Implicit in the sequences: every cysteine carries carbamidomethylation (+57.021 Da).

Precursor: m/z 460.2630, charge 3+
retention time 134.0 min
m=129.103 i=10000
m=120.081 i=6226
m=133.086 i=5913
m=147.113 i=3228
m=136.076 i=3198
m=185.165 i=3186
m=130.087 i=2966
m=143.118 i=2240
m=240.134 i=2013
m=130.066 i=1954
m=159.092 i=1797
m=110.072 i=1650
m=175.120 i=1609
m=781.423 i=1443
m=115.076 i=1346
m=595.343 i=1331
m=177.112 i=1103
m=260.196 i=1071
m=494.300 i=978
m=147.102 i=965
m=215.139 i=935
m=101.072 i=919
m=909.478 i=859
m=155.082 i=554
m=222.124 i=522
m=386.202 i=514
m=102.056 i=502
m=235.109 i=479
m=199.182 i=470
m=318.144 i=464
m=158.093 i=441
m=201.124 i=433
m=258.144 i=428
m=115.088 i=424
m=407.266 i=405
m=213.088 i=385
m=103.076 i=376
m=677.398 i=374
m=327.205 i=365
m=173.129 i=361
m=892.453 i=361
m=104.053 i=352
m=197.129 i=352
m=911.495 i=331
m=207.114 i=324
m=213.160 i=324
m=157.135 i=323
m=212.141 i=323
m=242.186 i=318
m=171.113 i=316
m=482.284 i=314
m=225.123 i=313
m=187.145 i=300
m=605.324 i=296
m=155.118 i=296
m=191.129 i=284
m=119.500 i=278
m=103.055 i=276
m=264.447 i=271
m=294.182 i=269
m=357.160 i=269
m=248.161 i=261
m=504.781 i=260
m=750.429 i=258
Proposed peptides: {"VLEKQWTSFLK": "confident"}
Modified residues: none; Chemical formula: C66H103N15O17; Calculated mass: 1377.7656 Da; Precursor error: +1.1 ppm; Explained intensity: 51%; Measured neutral mass: 1377.767 Da
Annotation: 101.072: imm. Q, 102.056: imm. E, 120.081: imm. F, 129.103: y1-H2O, 130.087: y1-NH3, 147.113: y1, 159.092: imm. W, 185.165: a2, 213.160: b2, 242.186: y2-H2O, 260.196: y2, 386.202: internal EKQ, 407.266: y3, 494.300: y4, 595.343: y5, 781.423: y6, 892.453: y7-NH3, 909.478: y7

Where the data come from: The specimen is from Homo sapiens. Conditions of this sample: material: peripheral blood mononuclear cells; treatment: untreated control; extract: cytoplasmic proteins; method: LC-MS/MS, Q Exactive. The enzyme used for digestion was trypsin. The method of fragmentation was HCD.